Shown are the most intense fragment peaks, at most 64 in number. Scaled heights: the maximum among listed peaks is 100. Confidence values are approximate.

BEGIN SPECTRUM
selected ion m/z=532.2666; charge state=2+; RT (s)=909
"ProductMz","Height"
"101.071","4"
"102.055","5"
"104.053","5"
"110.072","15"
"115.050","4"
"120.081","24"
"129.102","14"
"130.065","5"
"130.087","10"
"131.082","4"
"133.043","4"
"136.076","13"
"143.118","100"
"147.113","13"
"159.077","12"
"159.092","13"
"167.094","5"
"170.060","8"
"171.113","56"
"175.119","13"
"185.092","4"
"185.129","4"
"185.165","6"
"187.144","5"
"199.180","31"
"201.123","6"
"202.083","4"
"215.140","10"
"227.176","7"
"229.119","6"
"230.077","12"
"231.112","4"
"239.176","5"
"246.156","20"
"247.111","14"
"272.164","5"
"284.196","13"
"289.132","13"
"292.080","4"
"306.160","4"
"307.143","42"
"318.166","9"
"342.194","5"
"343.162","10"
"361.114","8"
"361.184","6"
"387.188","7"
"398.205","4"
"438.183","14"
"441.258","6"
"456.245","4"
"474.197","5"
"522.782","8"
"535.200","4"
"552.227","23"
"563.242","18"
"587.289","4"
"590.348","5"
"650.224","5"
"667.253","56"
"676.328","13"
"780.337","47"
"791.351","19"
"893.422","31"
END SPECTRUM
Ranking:
- AVIIDNMC[Carbamidomethyl]K, probability 99%
Modified residues: carbamidomethylation on C8; Calculated mass: 1062.5202 Da; Intensity explained: 64%; Bonds covered: 7 of 8; Residues whose order the peaks leave open: A1-V2
Explained peaks:
- imm(M), 104.05
- y1-H2O+, 129.10
- y1-NH3+, 130.09
- imm(C(cam)), 133.04
- a2+, 143.12
- y1+, 147.11
- b2+, 171.11
- int. II-CO, 199.18
- int. ID-CO, 201.12
- int. DN-CO, 202.08
- int. II, 227.18
- int. ID, 229.12
- int. DN, 230.08
- b3+, 284.20
- y2-H2O+, 289.13
- int. MC[Carbamidomethyl], 292.08
- y2+, 307.14
- int. IDN, 343.16
- int. DNM, 361.11
- y3+, 438.18
- int. IIDN, 456.25
- y4-NH3+, 535.20
- y4+, 552.23
- y5-NH3+, 650.22
- y5+, 667.25
- y6+, 780.34
- y7+, 893.42

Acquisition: Taxonomy: Saccharomyces cerevisiae. Sample conditions: material: affinity-purified protein complexes from cell lysate; medium: YPD rich medium; time: grown to OD600 1.0; extract: anti-FLAG or IgG bead affinity purification, on-bead trypsin digest. Protease used: trypsin. Fragmentation by HCD; spectra measured on Q Exactive HF.